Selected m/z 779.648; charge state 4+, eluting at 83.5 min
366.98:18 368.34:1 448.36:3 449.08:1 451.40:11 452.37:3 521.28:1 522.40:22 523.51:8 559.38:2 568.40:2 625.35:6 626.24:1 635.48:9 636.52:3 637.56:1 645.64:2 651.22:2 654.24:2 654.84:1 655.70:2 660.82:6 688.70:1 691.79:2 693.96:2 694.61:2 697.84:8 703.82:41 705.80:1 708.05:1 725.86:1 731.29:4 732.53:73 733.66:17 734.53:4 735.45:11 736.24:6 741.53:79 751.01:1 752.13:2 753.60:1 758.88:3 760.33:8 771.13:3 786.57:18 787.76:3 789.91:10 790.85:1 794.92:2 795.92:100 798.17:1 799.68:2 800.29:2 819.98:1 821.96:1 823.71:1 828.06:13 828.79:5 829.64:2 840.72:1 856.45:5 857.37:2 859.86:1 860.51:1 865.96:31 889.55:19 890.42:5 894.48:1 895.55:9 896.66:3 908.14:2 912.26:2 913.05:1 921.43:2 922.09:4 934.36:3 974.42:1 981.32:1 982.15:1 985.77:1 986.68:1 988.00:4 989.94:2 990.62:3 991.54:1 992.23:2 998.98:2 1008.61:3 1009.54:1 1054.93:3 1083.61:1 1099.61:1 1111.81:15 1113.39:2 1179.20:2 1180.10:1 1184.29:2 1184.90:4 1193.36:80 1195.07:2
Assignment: [TMTpro]-EWGYASHNGPDHWHELYPIAK[TMTpro], confident
Theoretical neutral mass: 3114.5597 Da; Share of listed intensity explained: 26%; Bonds covered: 7 of 20; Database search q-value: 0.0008; Observed mass: 3114.563 Da; Stretches of unproven order: E1-N8, G9-E15
Annotation:
366.98,y4++
448.36,y5++
451.40,y1
452.37,y1 13C
522.40,y2
523.51,y2 13C
625.35,b8++
635.48,y3
636.52,y3 13C
732.53,y4
733.66,y4 13C
828.06,b18+++
895.55,y5
896.66,y5 13C
1008.61,y6
1009.54,y6 13C

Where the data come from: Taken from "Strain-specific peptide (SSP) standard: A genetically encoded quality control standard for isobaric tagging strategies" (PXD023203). The sample material stems from Mus musculus. For digestion, trypsin was used. Measured on Orbitrap Eclipse (CID). Expect fragment mass errors of up to 0.5 m/z.